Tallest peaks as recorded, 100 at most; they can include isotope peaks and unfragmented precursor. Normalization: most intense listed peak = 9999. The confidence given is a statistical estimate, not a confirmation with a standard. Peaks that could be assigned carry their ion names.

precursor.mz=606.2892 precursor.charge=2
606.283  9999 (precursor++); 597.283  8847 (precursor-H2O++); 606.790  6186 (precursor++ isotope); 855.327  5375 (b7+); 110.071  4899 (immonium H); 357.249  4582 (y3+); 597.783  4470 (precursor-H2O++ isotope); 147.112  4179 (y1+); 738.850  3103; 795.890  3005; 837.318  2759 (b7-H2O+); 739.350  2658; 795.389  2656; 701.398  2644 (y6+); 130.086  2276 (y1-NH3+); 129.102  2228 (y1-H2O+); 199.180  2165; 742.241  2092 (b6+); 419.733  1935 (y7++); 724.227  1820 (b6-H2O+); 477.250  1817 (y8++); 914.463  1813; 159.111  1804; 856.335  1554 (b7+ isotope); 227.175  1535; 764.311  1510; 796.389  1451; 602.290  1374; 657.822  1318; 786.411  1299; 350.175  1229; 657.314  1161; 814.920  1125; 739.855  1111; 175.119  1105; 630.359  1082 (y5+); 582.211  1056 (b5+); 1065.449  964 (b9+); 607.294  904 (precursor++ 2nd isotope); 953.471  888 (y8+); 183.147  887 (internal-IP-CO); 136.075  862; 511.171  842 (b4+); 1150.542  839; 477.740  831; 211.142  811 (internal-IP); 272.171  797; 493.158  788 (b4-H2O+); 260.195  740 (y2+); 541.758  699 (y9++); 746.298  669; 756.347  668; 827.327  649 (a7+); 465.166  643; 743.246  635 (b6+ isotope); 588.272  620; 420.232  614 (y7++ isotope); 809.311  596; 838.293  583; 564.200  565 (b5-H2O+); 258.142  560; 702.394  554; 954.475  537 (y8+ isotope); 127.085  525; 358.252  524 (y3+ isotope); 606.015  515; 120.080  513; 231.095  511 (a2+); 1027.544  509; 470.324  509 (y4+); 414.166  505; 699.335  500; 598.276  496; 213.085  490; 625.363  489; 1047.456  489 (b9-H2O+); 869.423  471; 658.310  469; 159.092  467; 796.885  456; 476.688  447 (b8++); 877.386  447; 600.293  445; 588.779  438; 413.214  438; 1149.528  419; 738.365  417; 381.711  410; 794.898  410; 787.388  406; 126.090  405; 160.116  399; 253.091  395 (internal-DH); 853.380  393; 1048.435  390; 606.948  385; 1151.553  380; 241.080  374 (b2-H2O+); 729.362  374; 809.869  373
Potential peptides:
* EEDHAC(+57.02)IPIK	99%
Modifications: carbamidomethylation on C6 | Elemental formula: C51H82N14O18S | Mass error: -1.1 ppm | Matched intensity: 61% | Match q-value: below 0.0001 | Protein match: Elongation factor 2 (EEF2, P13639) | Position in protein: 562-571 | Precursor neutral mass: 1210.564 Da | Termini: one end was not made by the enzyme

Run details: The sample was sourced from Homo sapiens. Conditions of this sample: material: colon biopsy tissue; clinical group: severe ulcerative colitis; treatment: none (no infliximab history). The protein sample was treated with trypsin for digestion. Tandem mass spectra were obtained on Orbitrap Exploris 480 by means of HCD fragmentation.